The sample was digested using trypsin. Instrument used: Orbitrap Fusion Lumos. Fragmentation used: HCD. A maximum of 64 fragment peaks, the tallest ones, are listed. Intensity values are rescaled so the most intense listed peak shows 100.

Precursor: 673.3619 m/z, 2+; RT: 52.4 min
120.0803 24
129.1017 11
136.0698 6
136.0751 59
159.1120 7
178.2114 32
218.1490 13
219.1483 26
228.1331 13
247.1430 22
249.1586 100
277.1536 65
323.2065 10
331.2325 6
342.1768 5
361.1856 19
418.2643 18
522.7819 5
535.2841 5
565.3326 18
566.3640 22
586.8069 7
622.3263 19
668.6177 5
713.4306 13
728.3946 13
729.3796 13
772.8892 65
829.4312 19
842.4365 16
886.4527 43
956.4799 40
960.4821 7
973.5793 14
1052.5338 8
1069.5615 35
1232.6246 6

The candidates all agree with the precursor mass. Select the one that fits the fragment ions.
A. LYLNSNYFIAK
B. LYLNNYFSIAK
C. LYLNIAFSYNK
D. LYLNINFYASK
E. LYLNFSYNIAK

(B)
Count the b and y ions that match: 8 for A, 11 for B, 6 for C, 6 for D and 8 for E.

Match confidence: 99%
Fragment annotation:
- 218.1490: y2
- 331.2325: y3
- 418.2643: y4
- 565.3326: y5
- 728.3946: y6
- 842.4365: y7
- 956.4799: y8
- 1069.5615: y9
- 535.2841: y9^2+
- 1232.6246: y10
- 277.1536: b2
- 129.1017: y1-18
- 1052.5338: y9-17
- 249.1586: a2
- 228.1331: int LN
- 342.1768: int LNN
- 120.0803: immonium F
- 136.0751: immonium Y